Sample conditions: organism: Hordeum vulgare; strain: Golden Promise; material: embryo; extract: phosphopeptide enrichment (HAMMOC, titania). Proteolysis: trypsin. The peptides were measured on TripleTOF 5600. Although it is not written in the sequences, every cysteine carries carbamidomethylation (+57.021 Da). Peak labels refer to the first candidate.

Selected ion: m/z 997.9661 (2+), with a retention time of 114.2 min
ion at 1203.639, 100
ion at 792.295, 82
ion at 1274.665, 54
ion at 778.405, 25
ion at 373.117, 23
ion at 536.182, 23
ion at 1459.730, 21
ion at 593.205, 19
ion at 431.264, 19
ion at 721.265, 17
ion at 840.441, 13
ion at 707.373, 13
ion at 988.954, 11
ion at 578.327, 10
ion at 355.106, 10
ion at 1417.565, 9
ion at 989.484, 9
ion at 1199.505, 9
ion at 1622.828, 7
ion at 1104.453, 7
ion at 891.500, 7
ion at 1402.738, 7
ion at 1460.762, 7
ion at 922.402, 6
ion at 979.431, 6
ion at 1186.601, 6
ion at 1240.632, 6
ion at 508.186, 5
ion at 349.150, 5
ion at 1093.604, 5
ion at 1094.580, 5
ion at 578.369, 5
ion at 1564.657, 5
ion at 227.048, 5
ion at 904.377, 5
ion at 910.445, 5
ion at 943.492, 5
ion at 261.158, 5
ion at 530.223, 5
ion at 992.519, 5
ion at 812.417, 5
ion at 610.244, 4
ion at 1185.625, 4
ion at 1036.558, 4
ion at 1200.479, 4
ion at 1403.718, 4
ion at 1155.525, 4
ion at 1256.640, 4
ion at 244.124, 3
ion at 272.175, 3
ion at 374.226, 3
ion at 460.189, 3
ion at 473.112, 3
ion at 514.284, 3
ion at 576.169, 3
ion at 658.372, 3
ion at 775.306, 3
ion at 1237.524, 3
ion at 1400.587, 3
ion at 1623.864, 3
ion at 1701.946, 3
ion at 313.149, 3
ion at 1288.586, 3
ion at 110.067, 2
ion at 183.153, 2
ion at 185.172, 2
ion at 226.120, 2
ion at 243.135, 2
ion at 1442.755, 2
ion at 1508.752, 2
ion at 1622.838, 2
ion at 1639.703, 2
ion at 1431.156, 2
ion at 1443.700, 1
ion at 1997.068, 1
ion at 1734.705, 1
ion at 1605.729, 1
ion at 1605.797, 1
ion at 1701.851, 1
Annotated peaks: 261.16 is y2 +NK, 431.26 is y4 +GL, 578.33 is y5 +F, 707.37 is y6 +E, 778.41 is y7 +A, 891.50 is y8 +L, 1203.64 is y11 +PNT, 1274.67 is y12 +A, 1402.74 is y13 +Q, 1459.73 is y14 +G, 1622.83 is y15 +Y, 373.12 is b3 +CTQ(-nh3), 536.18 is b4 +Y, 593.21 is b5 +G, 721.27 is b6 +Q, 792.30 is b7 +A, 1104.45 is b10 +PNT, 1288.59 is b12 +LA, 1564.66 is b14 +EF, 1185.63 is y11-H2O, 1186.60 is y11-NH3, 1256.64 is y12-H2O, 1442.76 is y14-NH3, 1605.80 is y15-NH3, 355.11 is b3-H2O, 576.17 is b5-NH3, 1199.51 is b11-H2O, 1200.48 is b11-NH3, 1400.59 is b13-NH3, 508.19 is a4, 988.95 is prec-H2O^2, 313.15 is internal-PNT, 349.15 is internal-YGQ
Sequence: CTQ(-nh3)YGQAPNTLAEFGLNK
Assignment confidence: 0.65
Close rivals: nothing close
Measured neutral mass: 1993.918 Da